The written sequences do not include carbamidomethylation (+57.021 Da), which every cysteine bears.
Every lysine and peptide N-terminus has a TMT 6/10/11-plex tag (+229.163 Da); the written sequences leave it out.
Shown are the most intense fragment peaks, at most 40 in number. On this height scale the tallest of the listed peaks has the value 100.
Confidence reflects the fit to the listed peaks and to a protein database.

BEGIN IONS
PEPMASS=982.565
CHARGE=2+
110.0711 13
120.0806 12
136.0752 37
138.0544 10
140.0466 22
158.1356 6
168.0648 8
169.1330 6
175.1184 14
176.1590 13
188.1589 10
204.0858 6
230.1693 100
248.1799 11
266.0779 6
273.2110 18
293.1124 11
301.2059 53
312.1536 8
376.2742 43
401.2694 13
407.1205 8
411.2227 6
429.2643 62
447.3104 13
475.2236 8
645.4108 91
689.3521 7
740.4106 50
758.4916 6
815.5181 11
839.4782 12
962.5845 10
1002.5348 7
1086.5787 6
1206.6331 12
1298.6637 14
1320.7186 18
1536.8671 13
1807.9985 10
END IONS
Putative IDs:
#1 AQPVDVYFGIPTAK 99%
Chemical formula: C87[13C]8H148N18[15N]2O24 | Bond coverage: 10 of 13 | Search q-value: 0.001 | Source protein: Collagen alpha-3(VI) chain (NEMVEDRAFT_v1g213152, A7SJB7) | Taxon: Nematostella vectensis | Measured neutral mass: 1963.115 Da
What each peak is: {"376.2742": "y1+", "447.3104": "y2+", "645.4108": "y4+", "758.4916": "y5+", "815.5181": "y6+", "962.5845": "y7+", "301.2059": "b1+", "429.2643": "b2+", "740.4106": "b5+", "839.4782": "b6+", "1002.5348": "b7+", "1206.6331": "b9+", "273.2110": "a1+", "401.2694": "a2+", "312.1536": "internal PVD", "411.2227": "internal PVDV", "120.0806": "imm. F", "136.0752": "imm. Y", "230.1693": "cleaved tag"}

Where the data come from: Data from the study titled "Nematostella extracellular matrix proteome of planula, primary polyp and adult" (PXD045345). Taxonomy: Nematostella vectensis. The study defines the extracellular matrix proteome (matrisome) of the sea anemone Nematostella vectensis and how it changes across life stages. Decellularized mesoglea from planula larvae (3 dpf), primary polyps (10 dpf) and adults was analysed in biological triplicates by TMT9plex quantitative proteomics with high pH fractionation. Recorded for this sample: material: decellularized mesoglea (extracellular matrix). Digestion enzyme: trypsin. MS used: Q Exactive.